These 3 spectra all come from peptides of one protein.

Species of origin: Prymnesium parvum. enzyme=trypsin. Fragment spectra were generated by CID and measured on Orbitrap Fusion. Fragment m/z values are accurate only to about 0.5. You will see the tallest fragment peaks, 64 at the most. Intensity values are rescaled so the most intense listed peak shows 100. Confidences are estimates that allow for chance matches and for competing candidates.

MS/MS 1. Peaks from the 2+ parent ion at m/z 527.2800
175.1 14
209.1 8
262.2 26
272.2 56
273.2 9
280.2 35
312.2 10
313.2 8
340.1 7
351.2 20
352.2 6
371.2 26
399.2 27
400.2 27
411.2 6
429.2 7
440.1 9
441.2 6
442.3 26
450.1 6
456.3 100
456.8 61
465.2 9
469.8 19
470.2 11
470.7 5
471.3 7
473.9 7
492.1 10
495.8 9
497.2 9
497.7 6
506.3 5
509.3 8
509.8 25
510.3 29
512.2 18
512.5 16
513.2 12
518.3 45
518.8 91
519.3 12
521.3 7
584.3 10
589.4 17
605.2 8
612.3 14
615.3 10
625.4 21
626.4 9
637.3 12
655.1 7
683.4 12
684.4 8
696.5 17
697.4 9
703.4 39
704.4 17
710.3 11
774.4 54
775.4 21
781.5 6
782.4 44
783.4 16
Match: AAHANFAVPR
Estimated confidence: 0.99
What each peak is:
175.1 14 y1
209.1 8 unknown
262.2 26 b3-H2O
272.2 56 y2
273.2 9 unknown
280.2 35 b3
312.2 10 unknown
313.2 8 unknown
340.1 7 unknown
351.2 20 b4
352.2 6 unknown
371.2 26 y3
399.2 27 unknown
400.2 27 unknown
411.2 6 unknown
429.2 7 unknown
440.1 9 unknown
441.2 6 unknown
442.3 26 y4
450.1 6 unknown
456.3 100 y8²⁺
456.8 61 unknown
465.2 9 b5
469.8 19 unknown
470.2 11 unknown
470.7 5 unknown
471.3 7 unknown
473.9 7 unknown
492.1 10 unknown
495.8 9 unknown
497.2 9 unknown
497.7 6 unknown
506.3 5 unknown
509.3 8 unknown
509.8 25 unknown
510.3 29 unknown
512.2 18 unknown
512.5 16 unknown
513.2 12 unknown
518.3 45 unknown
518.8 91 precursor-H2O²⁺
519.3 12 unknown
521.3 7 unknown
584.3 10 a6
589.4 17 y5
605.2 8 unknown
612.3 14 b6
615.3 10 unknown
625.4 21 unknown
626.4 9 unknown
637.3 12 unknown
655.1 7 unknown
683.4 12 b7
684.4 8 unknown
696.5 17 unknown
697.4 9 unknown
703.4 39 y6
704.4 17 y6 iso1
710.3 11 unknown
774.4 54 y7
775.4 21 y7 iso1
781.5 6 unknown
782.4 44 b8
783.4 16 b8 iso1

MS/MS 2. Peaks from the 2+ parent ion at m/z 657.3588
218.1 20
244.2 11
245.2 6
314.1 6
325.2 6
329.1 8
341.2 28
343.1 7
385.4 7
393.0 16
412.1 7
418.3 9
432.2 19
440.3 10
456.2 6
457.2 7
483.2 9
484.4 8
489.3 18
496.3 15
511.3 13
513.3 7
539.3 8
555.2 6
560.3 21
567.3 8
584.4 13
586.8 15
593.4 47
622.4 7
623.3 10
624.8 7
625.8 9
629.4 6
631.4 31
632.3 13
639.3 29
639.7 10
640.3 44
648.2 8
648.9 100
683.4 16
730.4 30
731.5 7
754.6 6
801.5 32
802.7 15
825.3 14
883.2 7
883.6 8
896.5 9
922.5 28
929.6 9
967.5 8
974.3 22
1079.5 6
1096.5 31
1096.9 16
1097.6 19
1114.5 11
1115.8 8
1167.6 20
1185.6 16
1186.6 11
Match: KAANQAVAAAAEAK
Estimated confidence: 0.99
What each peak is:
218.1 20 y2
244.2 11 unknown
245.2 6 unknown
314.1 6 unknown
325.2 6 unknown
329.1 8 y3-H2O
341.2 28 unknown
343.1 7 unknown
385.4 7 unknown
393.0 16 unknown
412.1 7 unknown
418.3 9 y4
432.2 19 unknown
440.3 10 unknown
456.2 6 unknown
457.2 7 unknown
483.2 9 unknown
484.4 8 unknown
489.3 18 y5
496.3 15 b5-NH3
511.3 13 unknown
513.3 7 b5
539.3 8 unknown
555.2 6 unknown
560.3 21 y6
567.3 8 b6-NH3
584.4 13 b6
586.8 15 unknown
593.4 47 y13²⁺
622.4 7 unknown
623.3 10 unknown
624.8 7 unknown
625.8 9 unknown
629.4 6 unknown
631.4 31 y7
632.3 13 y7 iso1
639.3 29 unknown
639.7 10 unknown
640.3 44 unknown
648.2 8 precursor-H2O²⁺
648.9 100 unknown
683.4 16 b7
730.4 30 y8
731.5 7 y8 iso1
754.6 6 b8
801.5 32 y9
802.7 15 y9 iso1
825.3 14 b9
883.2 7 unknown
883.6 8 unknown
896.5 9 b10
922.5 28 unknown
929.6 9 y10
967.5 8 b11
974.3 22 unknown
1079.5 6 b12-NH3
1096.5 31 b12
1096.9 16 unknown
1097.6 19 unknown
1114.5 11 y12
1115.8 8 unknown
1167.6 20 b13
1185.6 16 y13
1186.6 11 y13 iso1

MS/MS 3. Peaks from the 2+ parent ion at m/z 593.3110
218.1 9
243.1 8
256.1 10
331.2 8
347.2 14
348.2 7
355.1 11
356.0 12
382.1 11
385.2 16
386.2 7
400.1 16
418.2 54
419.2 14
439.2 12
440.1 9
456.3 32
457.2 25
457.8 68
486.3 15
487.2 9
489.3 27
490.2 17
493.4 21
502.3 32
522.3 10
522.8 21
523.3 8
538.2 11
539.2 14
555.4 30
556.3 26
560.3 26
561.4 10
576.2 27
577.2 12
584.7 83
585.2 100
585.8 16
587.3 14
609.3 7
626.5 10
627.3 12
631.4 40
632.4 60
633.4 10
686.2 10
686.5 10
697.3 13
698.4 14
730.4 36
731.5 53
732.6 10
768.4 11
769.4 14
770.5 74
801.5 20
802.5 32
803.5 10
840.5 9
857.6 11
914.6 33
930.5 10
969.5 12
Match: AANQAVAAAAEAK
Estimated confidence: 0.99
What each peak is:
218.1 9 y2
243.1 8 unknown
256.1 10 unknown
331.2 8 unknown
347.2 14 y3
348.2 7 unknown
355.1 11 unknown
356.0 12 unknown
382.1 11 unknown
385.2 16 b4
386.2 7 unknown
400.1 16 unknown
418.2 54 y4
419.2 14 y4 iso1
439.2 12 b5-NH3
440.1 9 unknown
456.3 32 b5
457.2 25 unknown
457.8 68 unknown
486.3 15 unknown
487.2 9 unknown
489.3 27 y5
490.2 17 unknown
493.4 21 unknown
502.3 32 unknown
522.3 10 y11²⁺
522.8 21 unknown
523.3 8 unknown
538.2 11 unknown
539.2 14 unknown
555.4 30 b6
556.3 26 unknown
560.3 26 y6
561.4 10 y6 iso1
576.2 27 unknown
577.2 12 unknown
584.7 83 precursor-H2O²⁺
585.2 100 unknown
585.8 16 unknown
587.3 14 unknown
609.3 7 b7-NH3
626.5 10 b7
627.3 12 unknown
631.4 40 y7
632.4 60 unknown
633.4 10 unknown
686.2 10 unknown
686.5 10 unknown
697.3 13 b8
698.4 14 unknown
730.4 36 y8
731.5 53 unknown
732.6 10 unknown
768.4 11 b9
769.4 14 unknown
770.5 74 unknown
801.5 20 y9
802.5 32 unknown
803.5 10 unknown
840.5 9 unknown
857.6 11 unknown
914.6 33 unknown
930.5 10 unknown
969.5 12 unknown

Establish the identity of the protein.
Eukaryotic translation initiation factor 3 subunit C (AB1Y20_020245, A0AB34JWN6).

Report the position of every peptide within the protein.
KAANQAVAAAAEAK (523-536), AANQAVAAAAEAK (524-536), AAHANFAVPR (537-546).

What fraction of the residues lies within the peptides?
The coverage comes to 24 of 985 residues, or 2%.